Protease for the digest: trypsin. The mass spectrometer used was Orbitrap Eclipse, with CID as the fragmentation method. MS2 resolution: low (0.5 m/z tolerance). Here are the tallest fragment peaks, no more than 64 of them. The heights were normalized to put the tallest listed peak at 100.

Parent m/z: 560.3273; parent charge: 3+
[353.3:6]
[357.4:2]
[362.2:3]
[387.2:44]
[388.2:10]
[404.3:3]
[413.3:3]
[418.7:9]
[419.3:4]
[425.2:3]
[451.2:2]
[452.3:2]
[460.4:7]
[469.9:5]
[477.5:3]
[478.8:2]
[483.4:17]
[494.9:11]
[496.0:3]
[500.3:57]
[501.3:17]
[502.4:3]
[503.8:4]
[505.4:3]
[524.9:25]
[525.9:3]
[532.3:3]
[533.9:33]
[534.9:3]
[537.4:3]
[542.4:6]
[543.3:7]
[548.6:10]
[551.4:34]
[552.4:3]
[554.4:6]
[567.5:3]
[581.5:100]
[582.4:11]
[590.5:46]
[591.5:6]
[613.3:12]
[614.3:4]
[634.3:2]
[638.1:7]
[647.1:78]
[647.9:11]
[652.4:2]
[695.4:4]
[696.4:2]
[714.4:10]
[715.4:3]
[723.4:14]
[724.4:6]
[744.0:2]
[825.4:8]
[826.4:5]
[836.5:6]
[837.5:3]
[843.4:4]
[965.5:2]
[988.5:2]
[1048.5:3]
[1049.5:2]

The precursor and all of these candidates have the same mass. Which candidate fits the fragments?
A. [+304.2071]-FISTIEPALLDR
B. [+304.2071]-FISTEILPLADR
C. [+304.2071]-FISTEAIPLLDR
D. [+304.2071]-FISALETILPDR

D; [+304.2071]-FISALETILPDR. The counts of b and y ions that match are 3 for A, 3 for B, 4 for C and 12 for D.

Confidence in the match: almost certain
Annotation: y3 at 387.2; y3 M+1 at 388.2; b5++ at 418.7; b1 at 452.3; y8++ at 478.8; b6++ at 483.4; y4 at 500.3; y4 M+1 at 501.3; b7-H2O++ at 524.9; b7++ at 533.9; a2 at 537.4; b8-H2O++ at 581.5; b8++ at 590.5; y5 at 613.3; b3-H2O at 634.3; b9++ at 647.1; b3 at 652.4; y6 at 714.4; y6 M+1 at 715.4; b4 at 723.4; b4 M+1 at 724.4; y7-H2O at 825.4; b5 at 836.5; b5 M+1 at 837.5; y7 at 843.4; b6 at 965.5; b7-H2O at 1048.5; b7-H2O M+1 at 1049.5